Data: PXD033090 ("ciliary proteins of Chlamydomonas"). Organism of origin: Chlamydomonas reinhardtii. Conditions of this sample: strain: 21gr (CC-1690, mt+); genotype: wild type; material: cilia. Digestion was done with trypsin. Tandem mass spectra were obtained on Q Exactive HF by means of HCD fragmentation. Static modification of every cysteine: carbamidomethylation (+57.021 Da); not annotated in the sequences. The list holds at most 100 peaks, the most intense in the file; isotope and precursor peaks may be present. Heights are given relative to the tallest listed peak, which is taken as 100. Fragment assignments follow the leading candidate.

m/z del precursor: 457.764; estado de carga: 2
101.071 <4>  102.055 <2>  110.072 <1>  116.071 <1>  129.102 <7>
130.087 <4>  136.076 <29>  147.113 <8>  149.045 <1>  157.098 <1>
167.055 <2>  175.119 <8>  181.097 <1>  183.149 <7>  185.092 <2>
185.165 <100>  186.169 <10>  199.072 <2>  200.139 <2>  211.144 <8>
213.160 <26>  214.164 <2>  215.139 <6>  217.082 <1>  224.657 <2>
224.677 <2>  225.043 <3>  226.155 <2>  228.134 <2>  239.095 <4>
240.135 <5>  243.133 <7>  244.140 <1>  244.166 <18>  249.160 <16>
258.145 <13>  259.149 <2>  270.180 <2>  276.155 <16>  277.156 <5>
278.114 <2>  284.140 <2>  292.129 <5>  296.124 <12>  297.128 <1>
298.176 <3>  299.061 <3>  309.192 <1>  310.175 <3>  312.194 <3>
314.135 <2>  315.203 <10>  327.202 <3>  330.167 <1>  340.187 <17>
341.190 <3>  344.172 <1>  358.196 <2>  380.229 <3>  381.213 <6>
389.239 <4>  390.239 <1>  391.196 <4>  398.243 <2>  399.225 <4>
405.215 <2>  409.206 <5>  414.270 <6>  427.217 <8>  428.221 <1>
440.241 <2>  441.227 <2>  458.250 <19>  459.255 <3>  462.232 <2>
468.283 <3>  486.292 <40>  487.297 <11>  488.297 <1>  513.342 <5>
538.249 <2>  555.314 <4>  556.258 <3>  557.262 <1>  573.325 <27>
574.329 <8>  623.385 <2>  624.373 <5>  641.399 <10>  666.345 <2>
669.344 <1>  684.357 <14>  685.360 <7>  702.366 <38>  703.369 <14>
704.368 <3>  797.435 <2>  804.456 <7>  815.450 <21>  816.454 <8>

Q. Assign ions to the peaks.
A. 102.055 [immonium E], 129.102 [y1-18], 130.087 [y1-17], 147.113 [y1], 157.098 [int SP-28], 183.149 [int PL-28], 185.092 [int SP], 185.165 [a2], 186.169 [a2+i], 199.072 [int ES-18], 211.144 [int PL], 213.160 [b2], 214.164 [b2+i], 215.139 [int LE-28], 217.082 [int ES], 243.133 [int LE], 258.145 [y2-18], 259.149 [y2-18+i], 276.155 [y2], 277.156 [y2+i], 296.124 [int ESP-18], 297.128 [int ESP-18+i], 298.176 [int SPL], 314.135 [int ESP], 330.167 [int LES], 340.187 [int PLE], 341.190 [int PLE+i], 389.239 [y3], 390.239 [y3+i], 399.225 [y7-18^2], 427.217 [int LESP], 428.221 [int LESP+i], 468.283 [y4-18], 486.292 [y4], 487.297 [y4+i], 488.297 [y4+2i], 555.314 [y5-18], 573.325 [y5], 574.329 [y5+i], 684.357 [y6-18], 685.360 [y6-18+i], 702.366 [y6], 703.369 [y6+i], 704.368 [y6+2i], 797.435 [y7-18], 815.450 [y7], 816.454 [y7+i]

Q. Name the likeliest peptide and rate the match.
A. VLESPLEK
Assignment confidence: 99%
Lower-ranked matches: -

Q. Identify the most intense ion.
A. m/z 185.165 is a2: the first 2 residues (VL), charge 1+, minus CO.

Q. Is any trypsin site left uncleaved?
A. Missed cleavages: none.